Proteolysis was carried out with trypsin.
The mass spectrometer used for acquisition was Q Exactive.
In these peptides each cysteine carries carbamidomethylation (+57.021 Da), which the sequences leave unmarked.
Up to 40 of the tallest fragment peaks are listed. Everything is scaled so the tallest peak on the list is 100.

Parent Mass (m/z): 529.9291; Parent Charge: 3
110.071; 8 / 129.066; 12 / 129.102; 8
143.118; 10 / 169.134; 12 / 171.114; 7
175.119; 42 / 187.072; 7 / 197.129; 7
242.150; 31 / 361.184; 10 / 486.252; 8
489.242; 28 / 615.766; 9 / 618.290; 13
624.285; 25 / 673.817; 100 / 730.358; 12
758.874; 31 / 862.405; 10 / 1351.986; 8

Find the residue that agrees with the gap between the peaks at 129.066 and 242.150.
They sit 113.084 apart, and that matches leucine or isoleucine (L/I) (residue mass 113.084).

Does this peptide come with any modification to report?
No, nothing to report.

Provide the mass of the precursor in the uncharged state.
First m/z − 1.00728, then × 3: 1586.765 Da.

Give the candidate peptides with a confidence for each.
AGIVQRDETEQGER - very strong, 99%

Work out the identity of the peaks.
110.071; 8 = ? / 129.066; 12 = b(2) / 129.102; 8 = ?
143.118; 10 = internal-GI-CO / 169.134; 12 = ? / 171.114; 7 = internal-GI
175.119; 42 = y(1) / 187.072; 7 = internal-GE / 197.129; 7 = ?
242.150; 31 = b(3) / 361.184; 10 = y(3) / 486.252; 8 = ?
489.242; 28 = y(4) / 615.766; 9 = y(10)-NH3²⁺ / 618.290; 13 = y(5)
624.285; 25 = y(10)²⁺ / 673.817; 100 = y(11)²⁺ / 730.358; 12 = y(12)²⁺
758.874; 31 = y(13)²⁺ / 862.405; 10 = ? / 1351.986; 8 = ?

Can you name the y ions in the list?
y1, y3, y4, y5, y10, y11, y12 and y13.

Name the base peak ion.
Peak m/z 673.817 -> y(11)²⁺: the last 11 residues (VQRDETEQGER), charge 2+.

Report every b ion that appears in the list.
b2 and b3.

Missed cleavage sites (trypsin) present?
1, C-terminal to R6.